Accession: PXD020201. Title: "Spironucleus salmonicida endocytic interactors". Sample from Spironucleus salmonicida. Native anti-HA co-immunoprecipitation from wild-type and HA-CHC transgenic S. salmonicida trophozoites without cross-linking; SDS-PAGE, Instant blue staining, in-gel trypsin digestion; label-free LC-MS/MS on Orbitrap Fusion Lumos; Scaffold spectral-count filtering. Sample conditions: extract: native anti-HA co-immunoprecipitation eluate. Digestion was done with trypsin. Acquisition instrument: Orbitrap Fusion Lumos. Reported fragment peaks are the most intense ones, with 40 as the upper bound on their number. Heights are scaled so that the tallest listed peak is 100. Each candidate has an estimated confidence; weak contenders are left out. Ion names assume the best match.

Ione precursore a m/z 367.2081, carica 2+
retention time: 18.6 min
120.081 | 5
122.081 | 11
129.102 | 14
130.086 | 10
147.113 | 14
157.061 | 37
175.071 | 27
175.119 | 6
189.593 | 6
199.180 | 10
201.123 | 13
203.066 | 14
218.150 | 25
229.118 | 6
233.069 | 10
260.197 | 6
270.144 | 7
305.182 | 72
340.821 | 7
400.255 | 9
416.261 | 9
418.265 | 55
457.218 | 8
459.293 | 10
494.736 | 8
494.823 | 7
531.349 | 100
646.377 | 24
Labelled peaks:
  129.102 y1-H2O
  130.086 y1-NH3
  147.113 y1
  175.071 a2
  201.123 y2-NH3
  203.066 b2
  218.150 y2
  229.118 DL internal
  305.182 y3
  400.255 y4-H2O
  418.265 y4
  531.349 y5
  646.377 y6
Plausible peptides:
- SDLLSAK 99%
Modifications: none | Calculated monoisotopic mass: 732.4018 Da | Precursor error: -0.2 ppm | Backbone bonds with an ion: 6 of 6 | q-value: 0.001 | Source protein: Aminoacyl-histidine dipeptidase (SS50377_15464, V6LIP5) | Observed mass: 732.402 Da | Order not fixed by the main ion series: none